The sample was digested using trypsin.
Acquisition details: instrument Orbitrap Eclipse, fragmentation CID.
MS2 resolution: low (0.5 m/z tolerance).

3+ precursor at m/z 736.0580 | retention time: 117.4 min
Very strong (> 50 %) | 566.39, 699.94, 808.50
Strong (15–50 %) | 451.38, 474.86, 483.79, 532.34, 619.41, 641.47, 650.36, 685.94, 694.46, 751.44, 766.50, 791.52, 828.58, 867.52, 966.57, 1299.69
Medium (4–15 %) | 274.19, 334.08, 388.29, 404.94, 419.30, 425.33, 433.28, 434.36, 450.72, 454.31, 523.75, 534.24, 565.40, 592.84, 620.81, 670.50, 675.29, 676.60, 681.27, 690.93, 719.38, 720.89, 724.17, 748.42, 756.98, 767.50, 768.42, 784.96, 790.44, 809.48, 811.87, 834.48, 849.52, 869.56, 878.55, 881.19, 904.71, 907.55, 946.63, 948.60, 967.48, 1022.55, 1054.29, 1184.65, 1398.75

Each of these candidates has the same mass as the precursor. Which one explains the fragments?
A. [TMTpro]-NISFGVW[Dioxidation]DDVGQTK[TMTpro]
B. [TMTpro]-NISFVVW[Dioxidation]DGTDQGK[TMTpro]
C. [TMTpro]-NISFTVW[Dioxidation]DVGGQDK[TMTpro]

Answer: C ([TMTpro]-NISFTVW[Dioxidation]DVGGQDK[TMTpro]).

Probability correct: 0.90
Assigned peaks: 451.38: y1 +K[TMTpro] | 566.39: y2 +D | 694.46: y3 +Q | 751.44: y4 +G | 808.50: y5 +G | 404.94: y5(2+) | 907.55: y6 +V | 454.31: y6(2+) | 1022.55: y7 +D | 620.81: y8(2+) +W[Dioxidation] | 670.50: y9(2+) +V | 720.89: y10(2+) +T | 419.30: b1 +[TMTpro]-N | 532.34: b2 +I | 619.41: b3 +S | 766.50: b4 +F | 867.52: b5 +T | 966.57: b6 +V | 483.79: b6(2+) | 1184.65: b7 +W[Dioxidation] | 592.84: b7(2+) | 1299.69: b8 +D | 650.36: b8(2+) | 1398.75: b9 +V | 699.94: b9(2+) | 756.98: b11(2+) +GG | 878.55: b13(2+) +QD | 433.28: y1-H2O | 790.44: y5-H2O | 791.52: y5-NH3 | 849.52: b5-H2O | 948.60: b6-H2O | 641.47: b8-H2O(2+) | 690.93: b9-H2O(2+) | 719.38: b10-H2O(2+) | 869.56: b13-H2O(2+) | 767.50: b4 iso1 | 809.48: y5 iso1 | 967.48: b6 iso1